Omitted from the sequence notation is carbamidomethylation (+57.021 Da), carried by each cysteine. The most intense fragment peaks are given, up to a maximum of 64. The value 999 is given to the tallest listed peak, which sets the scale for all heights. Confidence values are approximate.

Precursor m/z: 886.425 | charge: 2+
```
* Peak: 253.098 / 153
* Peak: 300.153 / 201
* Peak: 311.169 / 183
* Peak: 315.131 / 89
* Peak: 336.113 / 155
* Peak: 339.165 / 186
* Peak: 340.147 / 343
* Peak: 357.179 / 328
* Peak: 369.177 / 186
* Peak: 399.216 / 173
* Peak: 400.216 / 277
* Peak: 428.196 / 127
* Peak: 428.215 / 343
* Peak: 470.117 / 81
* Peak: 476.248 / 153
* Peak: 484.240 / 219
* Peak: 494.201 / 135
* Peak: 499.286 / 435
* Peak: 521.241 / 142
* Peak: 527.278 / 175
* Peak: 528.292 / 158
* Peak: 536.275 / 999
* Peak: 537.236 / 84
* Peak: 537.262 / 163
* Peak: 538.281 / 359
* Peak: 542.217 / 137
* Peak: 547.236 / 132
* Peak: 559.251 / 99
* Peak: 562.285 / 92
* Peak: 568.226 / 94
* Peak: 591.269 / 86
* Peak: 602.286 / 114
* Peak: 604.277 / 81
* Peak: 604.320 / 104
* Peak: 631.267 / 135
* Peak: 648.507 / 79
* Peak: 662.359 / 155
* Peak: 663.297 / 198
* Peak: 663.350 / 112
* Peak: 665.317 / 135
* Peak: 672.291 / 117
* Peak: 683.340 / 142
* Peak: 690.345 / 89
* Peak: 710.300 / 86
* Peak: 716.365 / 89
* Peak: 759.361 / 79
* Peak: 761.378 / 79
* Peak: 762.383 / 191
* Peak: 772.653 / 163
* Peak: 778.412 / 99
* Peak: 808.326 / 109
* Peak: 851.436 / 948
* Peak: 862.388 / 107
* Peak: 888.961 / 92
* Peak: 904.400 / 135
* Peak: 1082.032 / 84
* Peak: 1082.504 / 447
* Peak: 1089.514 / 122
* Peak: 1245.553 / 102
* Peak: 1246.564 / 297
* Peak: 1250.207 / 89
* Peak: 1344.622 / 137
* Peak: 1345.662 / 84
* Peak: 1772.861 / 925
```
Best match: IQDAVYACPAFPYEK
Confidence in the match: confident, 99%
Next best: n/a
From protein: Pectinesterase (SAMN05444388_1073, A0A1M5QEV7) | Position in protein: 386-400 | Species: Flavobacterium johnsoniae
Peak assignments:
```
* Peak: 253.098 / 153 = unassigned
* Peak: 300.153 / 201 = unassigned
* Peak: 311.169 / 183 = unassigned
* Peak: 315.131 / 89 = int. QDA
* Peak: 336.113 / 155 = unassigned
* Peak: 339.165 / 186 = b3-H2O
* Peak: 340.147 / 343 = b3-NH3
* Peak: 357.179 / 328 = b3
* Peak: 369.177 / 186 = unassigned
* Peak: 399.216 / 173 = unassigned
* Peak: 400.216 / 277 = a4
* Peak: 428.196 / 127 = unassigned
* Peak: 428.215 / 343 = b4
* Peak: 470.117 / 81 = unassigned
* Peak: 476.248 / 153 = unassigned
* Peak: 484.240 / 219 = unassigned
* Peak: 494.201 / 135 = unassigned
* Peak: 499.286 / 435 = a5
* Peak: 521.241 / 142 = unassigned
* Peak: 527.278 / 175 = b5
* Peak: 528.292 / 158 = unassigned
* Peak: 536.275 / 999 = y4
* Peak: 537.236 / 84 = int. FPYE
* Peak: 537.262 / 163 = unassigned
* Peak: 538.281 / 359 = unassigned
* Peak: 542.217 / 137 = unassigned
* Peak: 547.236 / 132 = unassigned
* Peak: 559.251 / 99 = unassigned
* Peak: 562.285 / 92 = unassigned
* Peak: 568.226 / 94 = unassigned
* Peak: 591.269 / 86 = unassigned
* Peak: 602.286 / 114 = unassigned
* Peak: 604.277 / 81 = unassigned
* Peak: 604.320 / 104 = unassigned
* Peak: 631.267 / 135 = unassigned
* Peak: 648.507 / 79 = unassigned
* Peak: 662.359 / 155 = unassigned
* Peak: 663.297 / 198 = unassigned
* Peak: 663.350 / 112 = unassigned
* Peak: 665.317 / 135 = y5-H2O
* Peak: 672.291 / 117 = unassigned
* Peak: 683.340 / 142 = y5
* Peak: 690.345 / 89 = b6
* Peak: 710.300 / 86 = unassigned
* Peak: 716.365 / 89 = unassigned
* Peak: 759.361 / 79 = unassigned
* Peak: 761.378 / 79 = b7
* Peak: 762.383 / 191 = unassigned
* Peak: 772.653 / 163 = unassigned
* Peak: 778.412 / 99 = unassigned
* Peak: 808.326 / 109 = unassigned
* Peak: 851.436 / 948 = y7
* Peak: 862.388 / 107 = unassigned
* Peak: 888.961 / 92 = unassigned
* Peak: 904.400 / 135 = b8-NH3
* Peak: 1082.032 / 84 = unassigned
* Peak: 1082.504 / 447 = y9
* Peak: 1089.514 / 122 = b10
* Peak: 1245.553 / 102 = y10
* Peak: 1246.564 / 297 = unassigned
* Peak: 1250.207 / 89 = unassigned
* Peak: 1344.622 / 137 = y11
* Peak: 1345.662 / 84 = unassigned
* Peak: 1772.861 / 925 = unassigned
```

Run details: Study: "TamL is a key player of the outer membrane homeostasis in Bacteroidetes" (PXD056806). This sample is of Flavobacterium johnsoniae origin. Experimental condition: medium: CYE medium. The sample was digested using trypsin. Instrument: timsTOF Pro.